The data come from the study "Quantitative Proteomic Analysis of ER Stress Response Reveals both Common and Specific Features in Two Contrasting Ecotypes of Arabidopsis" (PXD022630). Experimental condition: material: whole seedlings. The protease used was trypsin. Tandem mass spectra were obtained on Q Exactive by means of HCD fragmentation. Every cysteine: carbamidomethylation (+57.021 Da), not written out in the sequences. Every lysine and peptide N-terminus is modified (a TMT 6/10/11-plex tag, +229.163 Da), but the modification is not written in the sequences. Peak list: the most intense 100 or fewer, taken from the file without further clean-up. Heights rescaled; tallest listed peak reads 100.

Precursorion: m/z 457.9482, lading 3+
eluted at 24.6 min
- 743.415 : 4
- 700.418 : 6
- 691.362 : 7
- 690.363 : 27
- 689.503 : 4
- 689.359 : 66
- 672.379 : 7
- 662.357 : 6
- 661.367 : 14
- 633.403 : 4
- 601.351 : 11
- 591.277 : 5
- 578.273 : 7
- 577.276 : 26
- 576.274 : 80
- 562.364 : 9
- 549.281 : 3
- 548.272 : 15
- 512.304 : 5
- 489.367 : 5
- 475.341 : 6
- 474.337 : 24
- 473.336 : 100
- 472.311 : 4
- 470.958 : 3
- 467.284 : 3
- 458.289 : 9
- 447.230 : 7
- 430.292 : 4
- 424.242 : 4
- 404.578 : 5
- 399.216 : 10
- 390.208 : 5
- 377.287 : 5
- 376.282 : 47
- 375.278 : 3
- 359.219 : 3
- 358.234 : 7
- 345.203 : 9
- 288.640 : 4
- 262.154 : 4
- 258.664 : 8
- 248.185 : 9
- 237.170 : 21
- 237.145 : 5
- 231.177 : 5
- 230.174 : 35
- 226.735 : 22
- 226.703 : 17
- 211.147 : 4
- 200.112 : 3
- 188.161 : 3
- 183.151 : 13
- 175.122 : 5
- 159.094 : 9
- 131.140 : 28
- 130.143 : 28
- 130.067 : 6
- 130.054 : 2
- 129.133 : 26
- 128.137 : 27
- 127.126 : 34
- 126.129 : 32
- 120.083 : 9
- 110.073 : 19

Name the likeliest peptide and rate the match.
#1 CGEIPIPK: 0.99

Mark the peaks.
y2 at 473.336, b3 at 576.274, b4 at 689.359, y1 at 376.282, tag ion at 230.174, tag reporter at 127.126, tag reporter at 126.129, tag reporter at 130.143, tag reporter at 131.140, tag reporter at 128.137, b4+i at 690.363, b3+i at 577.276, tag reporter at 129.133, y2+i at 474.337, y2^2 at 237.170, a3 at 548.272, a4 at 661.367, int IP-28 at 183.151, b2 at 447.230, b3+2i at 578.273, b4+2i at 691.362, y2+2i at 475.341, y1+i at 377.287, b1 at 390.208, tag ion+i at 231.177, int IP at 211.147, a3+i at 549.281

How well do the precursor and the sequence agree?
Error +16.8 ppm vs. calculated m/z 457.9405.

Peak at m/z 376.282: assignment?
m/z 376.282 is identified as y1, representing the last residue (K), charge 1+.

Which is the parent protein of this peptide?
(thale cress) hypothetical protein (AT9943_LOCUS9383, A0A7G2EKA0), residues 183 to 190; it is shared, with other genes numbering 2.

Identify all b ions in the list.
b1, b2, b3 and b4.